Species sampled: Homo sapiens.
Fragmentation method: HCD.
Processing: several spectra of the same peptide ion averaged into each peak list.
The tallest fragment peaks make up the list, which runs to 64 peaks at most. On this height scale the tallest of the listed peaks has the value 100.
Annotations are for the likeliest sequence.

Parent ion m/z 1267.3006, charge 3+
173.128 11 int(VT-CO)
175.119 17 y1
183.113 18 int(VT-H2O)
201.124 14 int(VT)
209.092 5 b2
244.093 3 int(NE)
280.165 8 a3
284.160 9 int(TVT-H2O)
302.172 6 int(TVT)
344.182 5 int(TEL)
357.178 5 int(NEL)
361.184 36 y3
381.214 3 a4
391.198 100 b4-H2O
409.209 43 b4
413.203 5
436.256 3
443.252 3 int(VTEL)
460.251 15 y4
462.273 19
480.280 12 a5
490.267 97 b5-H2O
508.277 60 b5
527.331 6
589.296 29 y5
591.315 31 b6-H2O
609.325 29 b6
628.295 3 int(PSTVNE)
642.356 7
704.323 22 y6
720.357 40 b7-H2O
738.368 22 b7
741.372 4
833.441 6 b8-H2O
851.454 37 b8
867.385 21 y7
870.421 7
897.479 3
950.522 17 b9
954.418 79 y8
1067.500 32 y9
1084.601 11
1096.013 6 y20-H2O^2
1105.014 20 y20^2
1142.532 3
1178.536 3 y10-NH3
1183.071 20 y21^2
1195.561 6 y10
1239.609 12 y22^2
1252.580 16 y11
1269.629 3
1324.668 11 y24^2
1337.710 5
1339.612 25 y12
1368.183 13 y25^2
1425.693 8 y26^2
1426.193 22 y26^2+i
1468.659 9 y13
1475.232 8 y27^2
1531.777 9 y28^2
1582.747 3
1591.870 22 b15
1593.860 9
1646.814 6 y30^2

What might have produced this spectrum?
Q(-17.03)PVTVTELVDSGILRPSTVNELESGQISYDEVGER (99%)

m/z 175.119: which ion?
Ion: y1. m/z: 175.119. Corresponds to the last residue (R), charge 1+.

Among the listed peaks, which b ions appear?
b2, b4, b5, b6, b7, b8, b9 and b15.

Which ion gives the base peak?
Ion b4-H2O is the peak at m/z 391.198: the first 4 residues (QPVT), charge 1+ after loss of water.

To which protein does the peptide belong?
Desmoplakin (DSP, P15924), residues 2215 to 2249.